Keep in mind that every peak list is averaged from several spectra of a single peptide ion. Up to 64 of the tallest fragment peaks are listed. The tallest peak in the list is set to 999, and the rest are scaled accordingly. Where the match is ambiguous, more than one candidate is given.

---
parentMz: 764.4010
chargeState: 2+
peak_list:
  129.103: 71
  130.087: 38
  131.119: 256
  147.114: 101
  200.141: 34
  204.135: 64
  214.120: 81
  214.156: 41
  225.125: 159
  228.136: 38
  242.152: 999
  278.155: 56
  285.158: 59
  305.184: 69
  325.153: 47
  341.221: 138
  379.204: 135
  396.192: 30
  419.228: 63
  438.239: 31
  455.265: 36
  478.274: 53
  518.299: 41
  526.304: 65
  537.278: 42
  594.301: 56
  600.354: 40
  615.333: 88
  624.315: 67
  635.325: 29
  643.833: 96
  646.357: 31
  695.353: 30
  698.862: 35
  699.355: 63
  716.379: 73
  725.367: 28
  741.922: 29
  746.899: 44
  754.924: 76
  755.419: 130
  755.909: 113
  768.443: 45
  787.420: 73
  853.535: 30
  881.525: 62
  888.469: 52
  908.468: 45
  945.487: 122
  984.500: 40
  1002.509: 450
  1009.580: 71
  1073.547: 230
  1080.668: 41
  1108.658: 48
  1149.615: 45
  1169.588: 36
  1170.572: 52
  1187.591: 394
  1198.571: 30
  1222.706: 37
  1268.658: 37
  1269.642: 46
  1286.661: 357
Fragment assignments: 147.114 y1 +K, 278.155 y2 +M, 379.204 y3 +T, 478.274 y4 +V, 615.333 y5 +H, 716.379 y6 +T, 787.420 y7 +A, 888.469 y8 +T, 945.487 y9 +G, 1002.509 y10 +G, 1073.547 y11 +A, 537.278 y11^2+, 1187.591 y12 +N, 594.301 y12^2+, 1286.661 y13 +V, 643.833 y13^2+, 242.152 b2 +LQ, 341.221 b3 +V, 455.265 b4 +N, 526.304 b5 +A, 1149.615 b12, 129.103 y1-H2O, 130.087 y1-NH3, 699.355 y6-NH3, 984.500 y10-H2O, 1169.588 y12-H2O, 1170.572 y12-NH3, 1268.658 y13-H2O, 1269.642 y13-NH3, 635.325 y13-NH3^2+, 698.862 y14-H2O^2+, 225.125 b2-NH3, 438.239 b4-NH3, 214.156 a2, 200.141 int(QV-CO), 214.120 int(VN), 228.136 int(QV), 285.158 int(VNA)
Proposed sequence: LQVNAGGTATHVTMK (confidence 99%)
Theoretical neutral mass: 1526.7875 Da
Matched intensity: 74%
Bonds covered: 13 of 14

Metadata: The sample material stems from Escherichia coli. Precursor fragmentation: HCD.